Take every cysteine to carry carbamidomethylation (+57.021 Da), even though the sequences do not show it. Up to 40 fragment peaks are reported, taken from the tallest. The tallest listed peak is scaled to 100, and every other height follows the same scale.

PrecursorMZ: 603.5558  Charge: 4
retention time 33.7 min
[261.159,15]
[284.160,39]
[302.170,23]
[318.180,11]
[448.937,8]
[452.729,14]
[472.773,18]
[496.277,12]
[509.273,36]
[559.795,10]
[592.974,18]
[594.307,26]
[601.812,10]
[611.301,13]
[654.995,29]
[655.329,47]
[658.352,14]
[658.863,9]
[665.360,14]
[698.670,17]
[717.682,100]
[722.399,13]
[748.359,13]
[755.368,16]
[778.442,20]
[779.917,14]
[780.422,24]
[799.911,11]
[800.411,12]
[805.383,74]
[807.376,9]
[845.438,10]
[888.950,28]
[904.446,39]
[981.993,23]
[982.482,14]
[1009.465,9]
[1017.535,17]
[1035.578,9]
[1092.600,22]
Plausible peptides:
1) FLGMGESMDKLEEFRPAGLAGR (0.90)
Bonds covered: 11 of 21 | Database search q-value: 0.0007 | From protein: Signal recognition particle protein (ffh, A0AAE6G2Y4)
Explained peaks:
261.159 → b2
318.180 → b3
472.773 → y9 2+
592.974 → y16 3+
601.812 → y11 2+
654.995 → y18 3+
655.329 → y18 3+ M+1
658.352 → y12 2+
698.670 → y19 3+
717.682 → y20 3+
722.399 → y13 2+
755.368 → y21 3+
779.917 → y14 2+
780.422 → y14 2+ M+1
845.438 → y15 2+
888.950 → y16 2+
981.993 → y18 2+
Probably mixed in: STLVGHDTFTK (2+), giving b3 302.170, y4 496.277, y5 611.301, y6 748.359, y7 805.383, y8 904.446, y9 1017.535

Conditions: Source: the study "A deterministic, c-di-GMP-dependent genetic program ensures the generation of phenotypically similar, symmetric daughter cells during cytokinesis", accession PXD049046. Sample organism: Myxococcus xanthus. Experimental condition: material: cells; treatment: biotin 100 µM and cephalexin 35 µg/ml; time: 4 h; medium: 1% CTT liquid medium; extract: streptavidin enrichment of biotinylated proteins, on-bead tryptic digest. The enzyme used for digestion was trypsin. Data were collected with HCD fragmentation on Orbitrap Exploris 480.